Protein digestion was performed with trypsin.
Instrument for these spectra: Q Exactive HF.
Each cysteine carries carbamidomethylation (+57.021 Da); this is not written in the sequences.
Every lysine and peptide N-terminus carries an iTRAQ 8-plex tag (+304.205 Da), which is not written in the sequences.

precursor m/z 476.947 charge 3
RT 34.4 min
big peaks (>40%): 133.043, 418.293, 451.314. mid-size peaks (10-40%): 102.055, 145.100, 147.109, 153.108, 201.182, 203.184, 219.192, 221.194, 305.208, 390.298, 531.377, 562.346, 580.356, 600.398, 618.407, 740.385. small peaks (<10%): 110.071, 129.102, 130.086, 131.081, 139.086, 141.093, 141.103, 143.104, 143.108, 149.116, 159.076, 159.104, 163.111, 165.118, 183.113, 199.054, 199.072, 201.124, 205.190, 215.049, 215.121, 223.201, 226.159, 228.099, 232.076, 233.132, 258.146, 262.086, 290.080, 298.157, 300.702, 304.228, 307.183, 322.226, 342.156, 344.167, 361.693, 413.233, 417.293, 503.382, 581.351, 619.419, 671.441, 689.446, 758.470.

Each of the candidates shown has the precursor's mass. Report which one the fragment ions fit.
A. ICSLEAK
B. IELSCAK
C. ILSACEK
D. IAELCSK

C
Match counts for b and y ions: 3 for A, 3 for B, 8 for C and 3 for D.

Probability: 0.99
Ions assigned: imm E at 102.06, internal SA-CO at 131.08, imm C(cam) at 133.04, internal SA at 159.08, y1²⁺ at 226.16, internal CE-CO at 262.09, internal CE at 290.08, tag ion at 305.21, y3-H2O²⁺ at 361.69, a1 at 390.30, b1 at 418.29, y1 at 451.31, a2 at 503.38, b2 at 531.38, y2-H2O at 562.35, y2 at 580.36, b3-H2O at 600.40, b3 at 618.41, b4 at 689.45, y3 at 740.39